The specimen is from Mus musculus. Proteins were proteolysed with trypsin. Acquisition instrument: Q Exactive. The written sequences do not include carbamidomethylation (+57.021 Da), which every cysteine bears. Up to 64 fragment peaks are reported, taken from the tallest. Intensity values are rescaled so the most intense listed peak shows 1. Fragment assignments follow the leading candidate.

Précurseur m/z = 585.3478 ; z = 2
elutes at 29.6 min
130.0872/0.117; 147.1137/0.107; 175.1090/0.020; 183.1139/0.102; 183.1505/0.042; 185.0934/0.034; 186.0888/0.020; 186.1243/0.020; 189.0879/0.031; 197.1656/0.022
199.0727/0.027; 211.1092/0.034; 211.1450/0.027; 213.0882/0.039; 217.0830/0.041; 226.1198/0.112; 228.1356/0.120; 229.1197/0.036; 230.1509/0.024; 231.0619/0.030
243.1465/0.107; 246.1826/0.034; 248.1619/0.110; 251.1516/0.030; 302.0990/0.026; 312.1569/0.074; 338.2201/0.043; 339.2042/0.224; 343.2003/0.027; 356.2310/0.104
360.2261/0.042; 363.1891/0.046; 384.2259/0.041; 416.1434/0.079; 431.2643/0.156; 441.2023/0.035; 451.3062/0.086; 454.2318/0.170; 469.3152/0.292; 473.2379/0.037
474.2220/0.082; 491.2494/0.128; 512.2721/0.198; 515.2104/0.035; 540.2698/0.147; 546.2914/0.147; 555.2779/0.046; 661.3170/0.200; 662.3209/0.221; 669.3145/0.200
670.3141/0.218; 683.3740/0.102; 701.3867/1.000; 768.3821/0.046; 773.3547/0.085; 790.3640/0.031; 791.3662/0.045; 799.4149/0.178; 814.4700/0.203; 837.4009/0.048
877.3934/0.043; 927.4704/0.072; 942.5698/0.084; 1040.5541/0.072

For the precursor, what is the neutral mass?
1168.681 Da = 2 × (m/z − 1.00728).

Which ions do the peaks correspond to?
130.0872 y1-NH3+, 147.1137 y1+, 183.1505 internal-IP-CO, 189.0879 internal-DT-CO, 199.0727 internal-DT-H2O, 211.1092 b2-NH3+, 211.1450 internal-IP, 217.0830 internal-DT, 228.1356 b2+, 230.1509 y2-H2O+, 243.1465 internal-NK, 248.1619 y2+, 338.2201 b3-H2O+, 339.2042 b3-NH3+, 356.2310 b3+, 363.1891 y3+, 451.3062 b4-H2O+, 454.2318 internal-PIQD, 469.3152 b4+, 473.2379 y4-H2O+, 474.2220 y4-NH3+, 491.2494 y4+, 555.2779 internal-PIQDT, 683.3740 y6-H2O+, 701.3867 y6+, 814.4700 y7+, 942.5698 y8+

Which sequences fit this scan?
LNKIPIQDTK
Est. probability: 99%

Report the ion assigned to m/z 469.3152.
The peak at m/z 469.3152 comes from b4+, that is, the first 4 residues (LNKI), charge 1+.

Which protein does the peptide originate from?
Titin (Ttn, A2ASS6), residues 26343 to 26352.

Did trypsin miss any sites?
Missed cleavage count: 1; located after K3.